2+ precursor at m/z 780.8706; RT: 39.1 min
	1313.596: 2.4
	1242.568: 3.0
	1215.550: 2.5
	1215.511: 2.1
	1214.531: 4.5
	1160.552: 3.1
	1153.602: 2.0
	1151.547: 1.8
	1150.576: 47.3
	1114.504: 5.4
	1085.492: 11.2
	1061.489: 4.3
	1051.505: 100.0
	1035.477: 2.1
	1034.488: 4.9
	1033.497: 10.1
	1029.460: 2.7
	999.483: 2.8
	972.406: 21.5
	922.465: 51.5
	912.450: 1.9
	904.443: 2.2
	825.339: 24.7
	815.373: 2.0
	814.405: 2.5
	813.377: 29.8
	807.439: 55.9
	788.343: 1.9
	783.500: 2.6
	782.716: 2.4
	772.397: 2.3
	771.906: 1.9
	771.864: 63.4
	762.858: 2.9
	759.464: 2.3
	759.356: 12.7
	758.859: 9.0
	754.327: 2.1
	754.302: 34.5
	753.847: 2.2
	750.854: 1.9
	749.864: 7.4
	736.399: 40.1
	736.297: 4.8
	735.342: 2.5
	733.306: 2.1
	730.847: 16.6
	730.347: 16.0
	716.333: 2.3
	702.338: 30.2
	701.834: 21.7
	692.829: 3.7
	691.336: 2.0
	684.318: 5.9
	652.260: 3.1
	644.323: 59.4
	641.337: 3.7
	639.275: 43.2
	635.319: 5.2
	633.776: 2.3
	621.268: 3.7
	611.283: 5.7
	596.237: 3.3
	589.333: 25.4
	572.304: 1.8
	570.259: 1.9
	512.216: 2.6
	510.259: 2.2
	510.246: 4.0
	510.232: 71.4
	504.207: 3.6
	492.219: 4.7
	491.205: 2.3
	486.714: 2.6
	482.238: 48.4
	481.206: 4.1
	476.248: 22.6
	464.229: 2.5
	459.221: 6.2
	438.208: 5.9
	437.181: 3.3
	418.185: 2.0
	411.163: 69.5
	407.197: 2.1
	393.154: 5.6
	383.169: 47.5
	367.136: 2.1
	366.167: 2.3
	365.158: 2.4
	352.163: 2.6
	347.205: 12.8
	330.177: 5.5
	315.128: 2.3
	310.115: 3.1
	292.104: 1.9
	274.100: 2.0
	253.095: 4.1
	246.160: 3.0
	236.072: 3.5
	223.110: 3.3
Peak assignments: 246.160 -> y2 | 347.205 -> y3 | 476.248 -> y4 | 589.333 -> y5 | 736.399 -> y6 | 807.439 -> y7 | 922.465 -> y8 | 1051.505 -> y9 | 1150.576 -> y10 | 644.323 -> y11^2 | 701.834 -> y12^2 | 730.347 -> y13^2 | 411.163 -> b4 | 510.232 -> b5 | 639.275 -> b6 | 754.302 -> b7 | 825.339 -> b8 | 972.406 -> b9 | 1085.492 -> b10 | 1214.531 -> b11 | 330.177 -> y3-NH3 | 459.221 -> y4-NH3 | 572.304 -> y5-NH3 | 1033.497 -> y9-H2O | 1034.488 -> y9-NH3 | 635.319 -> y11-H2O^2 | 692.829 -> y12-H2O^2 | 393.154 -> b4-H2O | 492.219 -> b5-H2O | 621.268 -> b6-H2O | 736.297 -> b7-H2O | 383.169 -> a4 | 482.238 -> a5 | 611.283 -> a6 | 771.864 -> p-H2O^2 | 253.095 -> internal DH | 310.115 -> internal GDH | 352.163 -> internal DHV | 481.206 -> internal DHVE | 702.338 -> y12^2 iso1 | 730.847 -> y13^2 iso1
Shortlist:
#1 TGDHVEDAFIETAR 0.99
Molecular formula: C66H101N19O25
Share of listed intensity explained: 83%

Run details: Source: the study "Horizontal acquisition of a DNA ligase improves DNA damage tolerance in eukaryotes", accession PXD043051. Sample: Adineta vaga. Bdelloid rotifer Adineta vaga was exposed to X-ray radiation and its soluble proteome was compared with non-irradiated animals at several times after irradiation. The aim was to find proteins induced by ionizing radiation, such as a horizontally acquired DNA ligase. Sample conditions: material: whole animal soluble protein extract. Enzymatic digestion was performed using trypsin. The instrument was timsTOF Pro.